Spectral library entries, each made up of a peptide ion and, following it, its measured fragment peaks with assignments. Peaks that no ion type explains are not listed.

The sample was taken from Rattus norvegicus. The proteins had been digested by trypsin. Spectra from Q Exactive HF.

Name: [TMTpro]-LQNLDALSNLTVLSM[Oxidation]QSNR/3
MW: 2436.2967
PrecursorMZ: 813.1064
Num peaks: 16
175.12 39 y1
305.21 100 whole tag
418.30 69 b1
546.36 34 b2
660.40 50 b3
674.32 27 y6-CH4SO
738.32 34 y6
787.41 37 y7-CH4SO
851.40 40 y7
886.47 32 y8-CH4SO
888.51 55 b5
950.47 24 y8
959.55 80 b6
987.52 58 y9-CH4SO
1051.52 45 y9
1301.67 27 y12-CH4SO
Confidence in the match: 99%